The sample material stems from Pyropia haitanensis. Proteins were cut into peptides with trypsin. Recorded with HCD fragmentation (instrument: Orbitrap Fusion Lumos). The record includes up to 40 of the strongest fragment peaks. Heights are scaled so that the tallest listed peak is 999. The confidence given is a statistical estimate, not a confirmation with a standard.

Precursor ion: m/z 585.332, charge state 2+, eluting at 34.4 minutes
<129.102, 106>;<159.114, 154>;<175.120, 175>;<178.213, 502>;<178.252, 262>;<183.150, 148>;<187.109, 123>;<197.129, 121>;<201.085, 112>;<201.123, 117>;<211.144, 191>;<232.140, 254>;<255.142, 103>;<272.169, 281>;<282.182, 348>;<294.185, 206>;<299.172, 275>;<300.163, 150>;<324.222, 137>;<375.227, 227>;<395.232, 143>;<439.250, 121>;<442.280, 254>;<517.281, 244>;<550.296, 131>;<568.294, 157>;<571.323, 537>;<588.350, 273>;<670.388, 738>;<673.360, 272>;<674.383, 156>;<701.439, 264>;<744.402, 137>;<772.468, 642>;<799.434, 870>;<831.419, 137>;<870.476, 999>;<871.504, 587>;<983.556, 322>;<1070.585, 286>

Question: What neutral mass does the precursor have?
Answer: It comes to 1168.649 Da, via (m/z − 1.00728) × 2.

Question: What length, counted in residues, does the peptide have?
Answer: 11 residues in total.

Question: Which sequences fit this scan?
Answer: VSLAEVEAVPR (prob. 0.99)

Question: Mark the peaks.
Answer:
870.476 y8
799.434 b8
670.388 y6
571.323 y5
282.182 b3-H2O
983.556 y9
1070.585 y10
272.169 y2
442.280 y4
175.120 y1
159.114 a2
187.109 b2
197.129 internal VP
201.123 internal SL
255.142 y2-NH3
Likely also present: IGQVALSAAALR, 2+, precursor 585.35. Ions: b3 299.172, y6 588.350, y7 701.439, y8 772.468